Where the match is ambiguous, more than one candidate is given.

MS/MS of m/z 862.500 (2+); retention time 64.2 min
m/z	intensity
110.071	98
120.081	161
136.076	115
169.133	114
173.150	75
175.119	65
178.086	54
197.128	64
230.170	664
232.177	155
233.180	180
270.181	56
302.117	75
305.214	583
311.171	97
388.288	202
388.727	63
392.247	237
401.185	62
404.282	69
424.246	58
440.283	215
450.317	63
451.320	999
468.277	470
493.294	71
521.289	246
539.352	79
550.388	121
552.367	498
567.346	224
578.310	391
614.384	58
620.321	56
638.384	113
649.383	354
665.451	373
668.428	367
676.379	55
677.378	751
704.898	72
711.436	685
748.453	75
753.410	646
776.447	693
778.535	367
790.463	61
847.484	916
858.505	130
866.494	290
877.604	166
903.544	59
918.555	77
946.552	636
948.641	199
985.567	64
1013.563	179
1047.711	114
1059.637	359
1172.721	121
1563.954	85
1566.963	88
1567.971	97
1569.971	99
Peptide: [+304.2071]-YVAN[+0.9840]LFPYK[+304.2071] (65%) or [+304.2071]-YVAN[+0.9840]IFPYK[+304.2071] (35%)
Leucine and isoleucine cannot be told apart here.
Peak annotations, taking the likeliest candidate: y1 at 451.320 | y2 at 614.384 | y3 at 711.436 | y4 at 858.505 | b1 at 468.277 | b2 at 567.346 | b3 at 638.384 | b4 at 753.410 | b5 at 866.494 | b6 at 1013.563 | a1 at 440.283 | a2 at 539.352 | a6 at 985.567 | immonium F at 120.081 | immonium Y at 136.076 | tag ion at 305.214

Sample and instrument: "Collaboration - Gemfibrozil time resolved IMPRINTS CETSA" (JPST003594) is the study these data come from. The sample material stems from Homo sapiens. Sample details: strain: PC3; fraction: 18. The peptides come from proteins digested with trypsin. Data were collected with HCD fragmentation on Q Exactive.